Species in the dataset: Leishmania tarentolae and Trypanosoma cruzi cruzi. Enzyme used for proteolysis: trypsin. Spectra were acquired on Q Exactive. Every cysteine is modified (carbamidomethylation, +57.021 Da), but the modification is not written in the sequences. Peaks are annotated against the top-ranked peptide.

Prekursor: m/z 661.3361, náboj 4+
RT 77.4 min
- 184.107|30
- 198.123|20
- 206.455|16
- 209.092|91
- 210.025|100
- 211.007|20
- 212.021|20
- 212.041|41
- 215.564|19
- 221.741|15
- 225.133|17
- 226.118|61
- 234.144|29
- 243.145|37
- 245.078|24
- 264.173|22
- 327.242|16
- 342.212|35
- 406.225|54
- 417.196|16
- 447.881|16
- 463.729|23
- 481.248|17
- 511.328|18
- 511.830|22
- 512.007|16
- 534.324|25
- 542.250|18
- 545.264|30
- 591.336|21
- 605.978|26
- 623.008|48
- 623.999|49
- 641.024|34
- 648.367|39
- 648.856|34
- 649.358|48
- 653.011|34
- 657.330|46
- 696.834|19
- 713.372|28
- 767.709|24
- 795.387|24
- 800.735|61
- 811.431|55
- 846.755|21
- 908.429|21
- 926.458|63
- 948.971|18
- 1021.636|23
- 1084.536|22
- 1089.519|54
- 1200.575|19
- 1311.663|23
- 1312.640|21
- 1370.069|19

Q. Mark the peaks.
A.
| m/z | ion |
|---|---|
| 234.144 | y2 |
| 406.225 | y4 |
| 534.324 | y5 |
| 648.367 | y6 |
| 811.431 | y7 |
| 926.458 | y8 |
| 463.729 | y8 2+ |
| 1089.519 | y9 |
| 545.264 | y9 2+ |
| 767.709 | y19 3+ |
| 800.735 | y20 3+ |
| 243.145 | b2 |
| 342.212 | b3 |
| 1021.636 | b9 |
| 511.328 | b9 2+ |
| 591.336 | b10 2+ |
| 648.856 | b11 2+ |
| 713.372 | b12 2+ |
| 225.133 | b2-H2O |
| 226.118 | b2-NH3 |
| 245.078 | int DE |
| 511.830 | b9 2+ isotope |
| 649.358 | b11 2+ isotope |

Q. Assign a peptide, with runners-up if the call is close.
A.
- NKVVRPTLLCDEQYDYNKTASK: 99%

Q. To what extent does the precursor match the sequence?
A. theoretical_mz=661.3365; error=-0.6 ppm.

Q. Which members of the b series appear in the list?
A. b2, b3, b9, b10, b11 and b12.

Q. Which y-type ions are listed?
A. y2, y4, y5, y6, y7, y8, y9, y19 and y20.